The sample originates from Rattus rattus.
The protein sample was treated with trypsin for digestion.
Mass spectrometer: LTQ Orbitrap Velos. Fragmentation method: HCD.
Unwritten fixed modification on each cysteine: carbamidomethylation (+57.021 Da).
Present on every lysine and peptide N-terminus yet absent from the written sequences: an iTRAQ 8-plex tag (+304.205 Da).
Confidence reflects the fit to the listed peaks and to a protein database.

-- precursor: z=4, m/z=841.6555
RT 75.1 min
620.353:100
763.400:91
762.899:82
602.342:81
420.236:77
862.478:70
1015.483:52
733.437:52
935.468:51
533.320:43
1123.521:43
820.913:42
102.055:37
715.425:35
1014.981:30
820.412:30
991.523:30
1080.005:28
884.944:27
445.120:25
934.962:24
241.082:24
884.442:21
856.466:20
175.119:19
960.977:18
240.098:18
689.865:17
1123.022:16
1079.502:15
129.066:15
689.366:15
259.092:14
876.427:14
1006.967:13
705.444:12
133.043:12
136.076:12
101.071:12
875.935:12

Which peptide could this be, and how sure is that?
DLSIEEQSECTQDFYQNVAERLQTR
Probability: 0.99
Next best: none found

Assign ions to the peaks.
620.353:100 [b3]
763.400:91 [y12^2 iso1]
762.899:82 [y12^2]
602.342:81 [b3-H2O]
420.236:77 [b1]
862.478:70 [b5]
1015.483:52 [y16^2 iso1]
733.437:52 [b4]
935.468:51 [y15^2 iso1]
533.320:43 [b2]
1123.521:43 [unknown]
820.913:42 [y13^2 iso1]
102.055:37 [imm E]
715.425:35 [b4-H2O]
1014.981:30 [y16^2]
820.412:30 [y13^2]
991.523:30 [b6]
1080.005:28 [y17^2 iso1]
884.944:27 [y14^2 iso1]
445.120:25 [unknown]
934.962:24 [y15^2]
241.082:24 [int. EE-H2O]
884.442:21 [y14^2]
856.466:20 [y7-NH3]
175.119:19 [y1]
960.977:18 [unknown]
240.098:18 [unknown]
689.865:17 [y11^2 iso1]
1123.022:16 [y18^2]
1079.502:15 [y17^2]
129.066:15 [unknown]
689.366:15 [y11^2]
259.092:14 [int. EE]
876.427:14 [y14-NH3^2 iso1]
1006.967:13 [unknown]
705.444:12 [a4]
133.043:12 [imm C(cam)]
136.076:12 [imm Y]
101.071:12 [imm Q]
875.935:12 [y14-NH3^2]

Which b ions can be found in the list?
b1, b2, b3, b4, b5 and b6.